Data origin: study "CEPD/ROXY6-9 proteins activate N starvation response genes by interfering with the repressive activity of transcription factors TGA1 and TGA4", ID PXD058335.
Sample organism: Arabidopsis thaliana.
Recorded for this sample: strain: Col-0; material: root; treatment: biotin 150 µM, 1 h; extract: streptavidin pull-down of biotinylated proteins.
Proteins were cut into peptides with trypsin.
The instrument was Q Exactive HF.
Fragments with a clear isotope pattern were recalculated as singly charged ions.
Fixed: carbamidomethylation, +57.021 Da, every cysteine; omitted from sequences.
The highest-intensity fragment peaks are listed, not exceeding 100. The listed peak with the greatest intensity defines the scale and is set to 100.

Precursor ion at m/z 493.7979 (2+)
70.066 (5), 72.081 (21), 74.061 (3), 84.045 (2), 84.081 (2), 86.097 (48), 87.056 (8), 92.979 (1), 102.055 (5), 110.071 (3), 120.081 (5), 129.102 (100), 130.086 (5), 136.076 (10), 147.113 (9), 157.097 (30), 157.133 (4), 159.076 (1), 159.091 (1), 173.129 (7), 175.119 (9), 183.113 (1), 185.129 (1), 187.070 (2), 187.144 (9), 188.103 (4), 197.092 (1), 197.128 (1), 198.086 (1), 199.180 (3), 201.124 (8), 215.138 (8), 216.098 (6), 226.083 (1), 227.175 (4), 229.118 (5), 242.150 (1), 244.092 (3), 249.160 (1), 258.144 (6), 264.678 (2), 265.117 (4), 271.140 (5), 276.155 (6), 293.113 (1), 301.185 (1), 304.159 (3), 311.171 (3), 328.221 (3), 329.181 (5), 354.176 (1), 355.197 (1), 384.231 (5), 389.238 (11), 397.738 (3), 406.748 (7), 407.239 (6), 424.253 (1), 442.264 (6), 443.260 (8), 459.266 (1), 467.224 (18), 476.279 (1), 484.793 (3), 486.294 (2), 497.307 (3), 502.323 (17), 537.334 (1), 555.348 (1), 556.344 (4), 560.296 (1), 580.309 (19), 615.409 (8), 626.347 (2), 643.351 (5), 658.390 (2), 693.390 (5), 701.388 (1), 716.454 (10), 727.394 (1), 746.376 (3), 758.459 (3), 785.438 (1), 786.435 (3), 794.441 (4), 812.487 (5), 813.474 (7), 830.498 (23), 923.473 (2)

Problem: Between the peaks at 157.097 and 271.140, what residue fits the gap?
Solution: The interval measures 114.043 and matches asparagine (N), residue mass 114.043.

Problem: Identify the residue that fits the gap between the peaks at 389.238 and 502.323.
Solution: Measured gap 113.085 versus residue mass 113.084: a match to leucine or isoleucine (L/I).

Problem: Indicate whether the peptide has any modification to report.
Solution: Nope.

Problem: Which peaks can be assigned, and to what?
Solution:
129.102  a(2)
86.097  imm L/I
157.097  b(2)
830.498  y(7)
72.081  imm V
502.323  y(4)
389.238  y(3)
716.454  y(6)
147.113  y(1)
187.144  int TI-CO
615.409  y(5)
87.056  imm N
215.138  int TI
406.748  y(7)-H2O++
813.474  y(7)-NH3
407.239  y(7)-NH3++
276.155  y(2)
216.098  int NT
258.144  y(2)-H2O
442.264  int NTIL
130.086  y(1)-NH3
812.487  y(7)-H2O
102.055  imm E
271.140  b(3)
329.181  int NTI
227.175  int IL
188.103  int NT-CO
199.180  int IL-CO
74.061  imm T
311.171  int NTI-H2O
328.221  int TIL
484.793  p-H2O++
84.081  imm K-NH3
84.045  imm E-H2O
354.176  b(4)-H2O
198.086  int NT-H2O
197.128  int TI-H2O

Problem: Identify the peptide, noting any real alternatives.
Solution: GVNTILLEK
Certainty: 99%

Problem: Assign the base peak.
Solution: The ion at m/z 129.102 is a(2), corresponding to the first 2 residues (GV), charge 1+, minus CO.

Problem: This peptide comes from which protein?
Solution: Methylcrotonoyl-CoA carboxylase subunit alpha, mitochondrial (MCCA, Q42523), residues 229 to 237 (shared; other genes: 2).

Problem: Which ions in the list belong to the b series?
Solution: b2 and b3.

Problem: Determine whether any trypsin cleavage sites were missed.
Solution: None present.